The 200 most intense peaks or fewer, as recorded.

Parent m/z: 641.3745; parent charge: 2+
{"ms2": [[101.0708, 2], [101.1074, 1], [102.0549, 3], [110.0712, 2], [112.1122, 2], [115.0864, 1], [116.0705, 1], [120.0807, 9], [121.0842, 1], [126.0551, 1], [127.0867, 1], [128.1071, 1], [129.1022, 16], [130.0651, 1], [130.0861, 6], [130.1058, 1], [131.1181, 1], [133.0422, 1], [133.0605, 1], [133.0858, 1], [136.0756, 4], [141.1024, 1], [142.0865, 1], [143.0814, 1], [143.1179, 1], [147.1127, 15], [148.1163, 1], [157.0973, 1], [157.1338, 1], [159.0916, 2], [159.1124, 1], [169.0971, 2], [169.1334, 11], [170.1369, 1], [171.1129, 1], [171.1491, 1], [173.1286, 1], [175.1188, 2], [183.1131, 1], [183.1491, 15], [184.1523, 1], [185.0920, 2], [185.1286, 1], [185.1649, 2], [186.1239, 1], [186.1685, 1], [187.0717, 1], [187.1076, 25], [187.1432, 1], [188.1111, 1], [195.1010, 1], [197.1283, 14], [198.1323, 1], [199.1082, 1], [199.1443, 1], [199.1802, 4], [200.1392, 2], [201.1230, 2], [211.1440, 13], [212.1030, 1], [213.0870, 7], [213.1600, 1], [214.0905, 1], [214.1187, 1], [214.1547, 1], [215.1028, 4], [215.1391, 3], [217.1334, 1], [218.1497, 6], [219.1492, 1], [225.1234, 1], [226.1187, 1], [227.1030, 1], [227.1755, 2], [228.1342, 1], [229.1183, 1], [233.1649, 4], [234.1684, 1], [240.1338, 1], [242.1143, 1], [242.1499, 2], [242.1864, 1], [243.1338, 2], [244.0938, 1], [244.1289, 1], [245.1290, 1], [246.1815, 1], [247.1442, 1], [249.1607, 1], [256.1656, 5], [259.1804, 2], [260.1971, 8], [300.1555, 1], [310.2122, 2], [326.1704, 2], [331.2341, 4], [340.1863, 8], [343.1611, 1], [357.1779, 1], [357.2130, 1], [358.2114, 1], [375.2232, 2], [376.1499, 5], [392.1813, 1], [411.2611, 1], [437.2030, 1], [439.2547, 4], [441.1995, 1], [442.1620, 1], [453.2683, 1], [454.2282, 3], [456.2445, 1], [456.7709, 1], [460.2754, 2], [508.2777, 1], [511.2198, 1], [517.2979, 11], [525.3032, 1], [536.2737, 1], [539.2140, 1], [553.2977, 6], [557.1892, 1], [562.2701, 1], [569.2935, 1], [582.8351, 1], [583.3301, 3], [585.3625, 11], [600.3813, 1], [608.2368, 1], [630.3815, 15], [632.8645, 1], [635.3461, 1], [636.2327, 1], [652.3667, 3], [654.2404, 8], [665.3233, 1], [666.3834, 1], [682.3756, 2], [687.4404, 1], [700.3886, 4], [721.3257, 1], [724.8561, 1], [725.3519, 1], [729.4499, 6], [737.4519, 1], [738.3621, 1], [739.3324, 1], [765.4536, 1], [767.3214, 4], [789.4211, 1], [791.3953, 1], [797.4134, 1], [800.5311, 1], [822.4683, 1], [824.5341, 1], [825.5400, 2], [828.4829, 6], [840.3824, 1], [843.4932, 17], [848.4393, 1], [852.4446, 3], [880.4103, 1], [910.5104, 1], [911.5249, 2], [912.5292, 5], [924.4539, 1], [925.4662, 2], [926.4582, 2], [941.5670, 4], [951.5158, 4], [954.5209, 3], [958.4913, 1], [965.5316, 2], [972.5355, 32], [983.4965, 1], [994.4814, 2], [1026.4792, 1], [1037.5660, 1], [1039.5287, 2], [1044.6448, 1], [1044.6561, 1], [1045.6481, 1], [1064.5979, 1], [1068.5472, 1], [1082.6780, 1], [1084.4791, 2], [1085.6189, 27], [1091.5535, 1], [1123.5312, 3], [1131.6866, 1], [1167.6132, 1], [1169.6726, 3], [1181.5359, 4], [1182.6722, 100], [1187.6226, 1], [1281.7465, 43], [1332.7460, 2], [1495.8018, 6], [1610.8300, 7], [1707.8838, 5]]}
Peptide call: VPLENVLGELAK, 99%
Molecular formula: C58H100N14O18
Calculated mass: 1280.7340 Da
Cleavages seen: 11 of 11
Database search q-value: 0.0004
Precursor neutral mass: 1280.734 Da
Order taken from the database: none
Matched peaks: 101.11 -> immonium K; 102.05 -> immonium E; 129.10 -> y1-H2O+; 130.09 -> y1-NH3+; 130.11 -> y1-H2O+ iso1; 143.12 -> int(LG-CO); 147.11 -> y1+; 148.12 -> y1+ iso1; 157.13 -> int(LA-CO); 169.13 -> a2+; 170.14 -> a2+ iso1; 171.11 -> int(LG); 183.15 -> int(PL-CO); 184.15 -> int(PL-CO) iso1; 185.13 -> int(LA); 185.16 -> int(VL-CO); 186.12 -> int(NV-CO); 186.17 -> int(VL-CO) iso1; 187.07 -> int(GE); 197.13 -> b2+; 198.13 -> b2+ iso1; 200.14 -> y2-H2O+; 201.12 -> y2-NH3+; 211.14 -> int(PL); 213.16 -> int(VL); 214.12 -> int(NV); 215.14 -> int(LE-CO); 218.15 -> y2+; 225.12 -> int(LE-H2O); 243.13 -> int(LE); 244.09 -> int(EN); 300.16 -> int(LGE); 310.21 -> b3+; 331.23 -> y3+; 340.19 -> int(PLE); 343.16 -> int(ENV); 357.18 -> int(LEN); 411.26 -> a4+; 439.25 -> b4+; 454.23 -> int(PLEN); 456.24 -> int(LENV); 460.28 -> y4+; 517.30 -> y5+; 525.30 -> a5+; 536.27 -> b5-NH3+; 553.30 -> b5+; 582.84 -> y11-H2O++; 583.33 -> y11-NH3++; 630.38 -> y6+; 632.86 -> parent-NH3++; 652.37 -> b6+; 666.38 -> int(PLENVL); 729.45 -> y7+; 737.45 -> a7+; 765.45 -> b7+; 822.47 -> b8+; 843.49 -> y8+; 951.52 -> b9+; 954.52 -> y9-H2O+; 972.54 -> y9+; 1064.60 -> b10+; 1085.62 -> y10+; 1182.67 -> y11+; 1281.75 -> parent+

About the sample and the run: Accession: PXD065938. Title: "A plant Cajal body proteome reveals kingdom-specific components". The biological material was derived from Nicotiana benthamiana. Sample details: material: leaf nuclear fractions and isolated Cajal bodies; extract: fluorescence-activated sorted nuclei and particles, crosslink reversed; method: label-free, Orbitrap Exploris 480, top20 HCD; pooled peak list. Digestion enzyme: trypsin. Peaks come from MaxQuant's processed lists, in which most multiply charged fragments are given as 1+.